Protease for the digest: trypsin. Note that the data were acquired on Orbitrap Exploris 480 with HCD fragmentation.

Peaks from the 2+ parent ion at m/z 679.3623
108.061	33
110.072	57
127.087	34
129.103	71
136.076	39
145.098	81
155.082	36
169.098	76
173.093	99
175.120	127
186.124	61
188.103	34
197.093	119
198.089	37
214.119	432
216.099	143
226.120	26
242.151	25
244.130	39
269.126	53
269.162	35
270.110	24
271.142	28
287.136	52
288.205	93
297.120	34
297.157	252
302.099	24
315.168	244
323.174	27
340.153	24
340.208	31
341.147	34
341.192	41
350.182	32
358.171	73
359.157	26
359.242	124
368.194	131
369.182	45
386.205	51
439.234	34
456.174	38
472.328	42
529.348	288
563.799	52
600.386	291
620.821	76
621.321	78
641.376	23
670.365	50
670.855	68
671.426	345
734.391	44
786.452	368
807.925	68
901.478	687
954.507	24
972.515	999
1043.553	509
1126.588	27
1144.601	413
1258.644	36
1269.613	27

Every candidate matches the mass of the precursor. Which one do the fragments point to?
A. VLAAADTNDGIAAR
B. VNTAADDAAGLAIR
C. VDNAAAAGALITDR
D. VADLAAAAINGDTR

B = VNTAADDAAGLAIR.

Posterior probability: 0.99
Explained peaks: y1 (175.120); y2 (288.205); y3 (359.242); y4 (472.328); y5 (529.348); y6 (600.386); y7 (671.426); y8 (786.452); y9 (901.478); y10 (972.515); y11 (1043.553); y12 (1144.601); y13 (1258.644); b2 (214.119); b3 (315.168); b4 (386.205); y10-18 (954.507); y12-18 (1126.588); y12-18^2 (563.799); y13-18^2 (620.821); b2-17 (197.093); b3-18 (297.157); b4-18 (368.194); b4-17 (369.182); b5-18 (439.234); a2 (186.124); internal-TA-28 (145.098); internal-TA-18 (155.082); internal-TA (173.093); internal-NT-28 (188.103); internal-NT-18 (198.089); internal-NT (216.099); internal-TAA-18 (226.120); internal-AGL (242.151); internal-TAA (244.130); internal-NTA-18 (269.126); internal-NTA (287.136); internal-ADD (302.099); internal-NTAA (358.171); internal-TAAD (359.157); y13-18^2 M+1 (621.321)